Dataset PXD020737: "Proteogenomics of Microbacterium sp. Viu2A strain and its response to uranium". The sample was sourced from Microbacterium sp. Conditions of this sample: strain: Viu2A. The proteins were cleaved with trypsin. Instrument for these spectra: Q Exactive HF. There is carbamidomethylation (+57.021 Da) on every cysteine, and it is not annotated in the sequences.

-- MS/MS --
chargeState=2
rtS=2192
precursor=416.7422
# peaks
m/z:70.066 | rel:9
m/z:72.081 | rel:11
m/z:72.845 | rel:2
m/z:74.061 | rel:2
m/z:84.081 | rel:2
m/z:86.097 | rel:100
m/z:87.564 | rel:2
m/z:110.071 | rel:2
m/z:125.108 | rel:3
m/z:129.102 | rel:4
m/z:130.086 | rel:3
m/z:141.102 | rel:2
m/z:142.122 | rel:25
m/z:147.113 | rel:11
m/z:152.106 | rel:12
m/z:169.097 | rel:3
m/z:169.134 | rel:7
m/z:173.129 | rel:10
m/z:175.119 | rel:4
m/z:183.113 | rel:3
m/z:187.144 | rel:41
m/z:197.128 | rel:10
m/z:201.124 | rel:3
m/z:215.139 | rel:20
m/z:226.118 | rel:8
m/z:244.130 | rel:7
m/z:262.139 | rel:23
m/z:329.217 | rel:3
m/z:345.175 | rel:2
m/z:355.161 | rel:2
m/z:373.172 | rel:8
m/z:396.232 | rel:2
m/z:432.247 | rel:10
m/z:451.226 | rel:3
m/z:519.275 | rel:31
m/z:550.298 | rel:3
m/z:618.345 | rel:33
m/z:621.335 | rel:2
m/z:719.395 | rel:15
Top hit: LTVSGIDK (0.99)
Modified residues: none | Formula: C36H65N9O13 | Monoisotopic mass: 831.4702 Da | Precursor mass error: -0.4 ppm | Share of listed intensity explained: 79% | Bond coverage: 6 of 7 | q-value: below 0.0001 | Residues the ladder does not order: G5-I6
Labelled peaks:
mz,ion
86.097,imm L/I
187.144,a2
618.345,y6
519.275,y5
262.139,y2
215.139,b2
719.395,y7
72.081,imm V
147.113,y1
197.128,b2-H2O
432.247,y4
173.129,int(TV-CO)
373.172,int(SGID)
244.130,y2-H2O
129.102,y1-H2O
130.086,y1-NH3
183.113,int(TV-H2O)
201.124,int(TV)
345.175,int(TVSG)
74.061,imm T
84.081,imm K-NH3